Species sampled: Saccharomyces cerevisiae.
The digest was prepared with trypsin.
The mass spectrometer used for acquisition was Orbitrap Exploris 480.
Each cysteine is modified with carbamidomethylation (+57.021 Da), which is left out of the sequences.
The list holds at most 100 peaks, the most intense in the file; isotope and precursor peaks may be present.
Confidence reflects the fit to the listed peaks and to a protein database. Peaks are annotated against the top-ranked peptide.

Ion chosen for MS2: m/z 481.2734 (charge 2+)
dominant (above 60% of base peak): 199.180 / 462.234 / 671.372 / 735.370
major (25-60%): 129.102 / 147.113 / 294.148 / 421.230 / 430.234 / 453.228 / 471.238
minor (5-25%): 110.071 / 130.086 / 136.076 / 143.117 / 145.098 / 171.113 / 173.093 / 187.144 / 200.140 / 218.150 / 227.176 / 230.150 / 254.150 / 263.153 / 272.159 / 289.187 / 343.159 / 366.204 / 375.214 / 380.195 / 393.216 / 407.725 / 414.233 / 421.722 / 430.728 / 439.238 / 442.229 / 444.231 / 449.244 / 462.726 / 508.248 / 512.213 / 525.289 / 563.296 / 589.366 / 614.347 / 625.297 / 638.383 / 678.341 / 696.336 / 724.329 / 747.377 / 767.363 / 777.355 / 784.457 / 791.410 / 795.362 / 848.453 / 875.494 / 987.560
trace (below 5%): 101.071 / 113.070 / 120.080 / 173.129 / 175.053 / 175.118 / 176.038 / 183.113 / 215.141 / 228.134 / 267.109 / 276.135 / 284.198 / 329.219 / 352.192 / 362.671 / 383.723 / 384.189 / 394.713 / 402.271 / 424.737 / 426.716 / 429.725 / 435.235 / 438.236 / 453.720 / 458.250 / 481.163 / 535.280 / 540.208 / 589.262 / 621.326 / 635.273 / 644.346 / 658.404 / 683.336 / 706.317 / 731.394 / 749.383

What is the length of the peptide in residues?
Peptide length = 9 residues.

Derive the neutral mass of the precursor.
960.532 Da; that is (m/z − 1.00728) times 2.

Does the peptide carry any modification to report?
Yes, the peptide is modified: oxidation on M8.

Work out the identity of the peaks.
147.113 -> y1; 294.148 -> y2; 393.216 -> y3; 508.248 -> y4; 621.326 -> y5; 678.341 -> y6; 735.370 -> y7; 848.453 -> y8; 227.176 -> b2; 284.198 -> b3; 129.102 -> y1-H2O; 130.086 -> y1-NH3; 230.150 -> y2-CH4SO; 276.135 -> y2-H2O; 329.219 -> y3-CH4SO; 614.347 -> y6-CH4SO; 671.372 -> y7-CH4SO; 784.457 -> y8-CH4SO; 199.180 -> a2; 228.134 -> internal LGG; 343.159 -> internal GGLD

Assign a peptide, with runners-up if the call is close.
1. LLGGLDVM[Oxidation]K (secure, 99%)

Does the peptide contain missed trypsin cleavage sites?
No.